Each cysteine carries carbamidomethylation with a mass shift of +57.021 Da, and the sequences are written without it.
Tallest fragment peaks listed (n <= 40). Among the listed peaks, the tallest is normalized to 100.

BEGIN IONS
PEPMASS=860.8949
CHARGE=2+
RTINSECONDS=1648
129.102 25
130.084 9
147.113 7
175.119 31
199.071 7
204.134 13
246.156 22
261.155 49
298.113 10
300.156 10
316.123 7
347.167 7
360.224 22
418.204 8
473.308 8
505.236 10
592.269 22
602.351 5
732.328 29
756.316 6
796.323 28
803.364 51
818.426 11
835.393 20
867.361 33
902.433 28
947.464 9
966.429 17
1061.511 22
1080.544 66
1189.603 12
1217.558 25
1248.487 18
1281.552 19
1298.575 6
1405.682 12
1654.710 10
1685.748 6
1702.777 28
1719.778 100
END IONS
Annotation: {"129.102": "y1-18", "130.084": "y1-17", "147.113": "y1", "204.134": "y2", "261.155": "y3", "360.224": "y4", "473.308": "y5", "602.351": "y6", "756.316": "b7-18", "818.426": "y8", "947.464": "y9", "1061.511": "y10", "1189.603": "y11", "1248.487": "b11", "1405.682": "y13"}
Best hit: EGESEKNESEELVGGK
Chance of being right: 99%
Mods: none | Calculated monoisotopic mass: 1719.7799 Da | Explained intensity: 28% | Cleavages seen: 11 of 15 | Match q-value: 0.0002 | Protein match: NAD(P)-binding domain-containing protein (LOC112292593, A0A7I4F661) | Protein positions: 405-420 | Observed mass: 1719.775 Da | Residues whose order the peaks leave open: E1-E3, S4-E5, S9-E10

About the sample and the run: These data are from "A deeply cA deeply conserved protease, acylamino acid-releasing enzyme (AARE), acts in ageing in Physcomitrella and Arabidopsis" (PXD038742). The study examines the role of acylamino acid-releasing enzymes (AARE), proteases acting on oxidized proteins, in plant ageing in the moss Physcomitrella and in Arabidopsis. Proteomics here covers immunoprecipitations of Citrine-tagged PpAARE isoforms from Physcomitrella protonema to identify the tagged protein and its interaction partners, including other AARE isoforms. The sample: organism: Physcomitrella patens. Peptides were generated by digestion with trypsin. The mass spectrometer was Q Exactive.